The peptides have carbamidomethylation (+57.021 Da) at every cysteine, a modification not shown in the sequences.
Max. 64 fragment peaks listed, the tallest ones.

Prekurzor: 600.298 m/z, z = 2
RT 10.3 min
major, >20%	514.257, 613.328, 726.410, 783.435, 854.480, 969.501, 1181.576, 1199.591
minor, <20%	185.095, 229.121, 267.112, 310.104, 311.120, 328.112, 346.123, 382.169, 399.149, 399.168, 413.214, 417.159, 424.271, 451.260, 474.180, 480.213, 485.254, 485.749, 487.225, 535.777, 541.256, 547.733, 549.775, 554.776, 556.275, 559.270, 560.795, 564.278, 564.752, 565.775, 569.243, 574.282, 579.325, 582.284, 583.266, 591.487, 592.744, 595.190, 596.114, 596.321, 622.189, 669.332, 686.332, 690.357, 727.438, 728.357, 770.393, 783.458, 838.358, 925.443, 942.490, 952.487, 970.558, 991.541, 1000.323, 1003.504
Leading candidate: ETDAGIVTHEK 0.99
Modified residues: none; Formula: C50H82N14O20; Intensity explained: 58%; Measured neutral mass: 1198.581 Da
Interpreted peaks:
328.112,b3-H2O
346.123,b3
399.149,b4-H2O
413.214,y3
417.159,b4
474.180,b5
485.254,y9 2+
514.257,y4
535.777,y10 2+
613.328,y5
686.332,b7
726.410,y6
783.435,y7
854.480,y8
952.487,y9-NH3
969.501,y9
1199.591,p

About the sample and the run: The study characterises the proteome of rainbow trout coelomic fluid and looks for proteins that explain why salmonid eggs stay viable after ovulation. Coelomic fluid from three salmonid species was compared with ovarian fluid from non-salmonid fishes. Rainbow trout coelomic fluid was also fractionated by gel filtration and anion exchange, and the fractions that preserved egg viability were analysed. Sample conditions: organism: Oncorhynchus mykiss. Digestion of the proteins employed trypsin. Instrument = timsTOF Pro.